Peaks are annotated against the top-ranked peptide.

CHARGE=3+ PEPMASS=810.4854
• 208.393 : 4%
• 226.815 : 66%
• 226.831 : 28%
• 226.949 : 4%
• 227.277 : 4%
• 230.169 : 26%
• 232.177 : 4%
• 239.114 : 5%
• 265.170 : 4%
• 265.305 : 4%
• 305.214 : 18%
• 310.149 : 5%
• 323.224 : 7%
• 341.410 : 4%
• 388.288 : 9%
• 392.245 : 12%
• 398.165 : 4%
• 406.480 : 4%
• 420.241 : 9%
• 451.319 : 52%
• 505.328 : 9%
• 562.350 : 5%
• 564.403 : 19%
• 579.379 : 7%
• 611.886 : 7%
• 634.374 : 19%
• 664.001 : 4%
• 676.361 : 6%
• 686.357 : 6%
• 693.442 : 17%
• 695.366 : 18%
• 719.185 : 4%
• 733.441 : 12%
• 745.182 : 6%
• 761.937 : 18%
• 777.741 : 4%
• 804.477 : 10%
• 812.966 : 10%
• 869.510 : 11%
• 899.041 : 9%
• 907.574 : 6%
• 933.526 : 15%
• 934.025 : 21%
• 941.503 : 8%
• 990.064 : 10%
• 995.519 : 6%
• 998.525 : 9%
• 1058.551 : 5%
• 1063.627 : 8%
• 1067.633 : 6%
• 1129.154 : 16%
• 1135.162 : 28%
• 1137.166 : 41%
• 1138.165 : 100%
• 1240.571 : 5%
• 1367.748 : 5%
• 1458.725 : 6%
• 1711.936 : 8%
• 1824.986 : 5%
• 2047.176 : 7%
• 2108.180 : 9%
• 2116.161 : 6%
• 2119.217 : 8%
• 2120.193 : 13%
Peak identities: y1 +K[+304.2071] at 451.32; y2 +L at 564.40; y3 +E at 693.44; y5 +TL at 907.57; b1 +[+304.2071]-S at 392.25; b2 +L at 505.33; b3 +E at 634.37; b4 +V at 733.44; b6++ +GK[+304.2071] at 611.89; b9++ +NGE at 761.94; b12++ +TLE at 933.53; b13++ +L at 990.06; parent-H2O+++ at 804.48; whole tag at 305.21; b12++ iso1 at 934.03
Shortlist:
1. [+304.2071]-SLEVGK[+304.2071]NGETLELK[+304.2071] (99%)
Mods: a TMTpro tag on the N-terminus, a TMTpro tag on K6 and a TMTpro tag on K14
Chemical formula: C89[13C]21H188N20[15N]6O33
Theoretical neutral mass: 2428.4359 Da
Cleavages seen: 9 of 13
Protein's organism: Bdellovibrio bacteriovorus
Observed mass: 2428.434 Da
Order not shown by the fragments: G5-K6, N7-E9, T10-L11

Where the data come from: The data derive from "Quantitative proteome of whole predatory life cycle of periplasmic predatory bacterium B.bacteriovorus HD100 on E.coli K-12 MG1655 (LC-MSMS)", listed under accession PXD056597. The analysed material came from Bdellovibrio bacteriovorus HD100. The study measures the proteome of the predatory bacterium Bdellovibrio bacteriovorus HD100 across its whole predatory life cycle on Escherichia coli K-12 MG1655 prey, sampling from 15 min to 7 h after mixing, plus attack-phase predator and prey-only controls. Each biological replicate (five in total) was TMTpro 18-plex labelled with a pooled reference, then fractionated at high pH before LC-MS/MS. Conditions of this sample: strain: HD100 and K-12 MG1655; material: cell pellet; genotype: wild type; medium: Ca/HEPES buffer. Proteins were cut into peptides with trypsin. Instrument for these spectra: Orbitrap Fusion Lumos.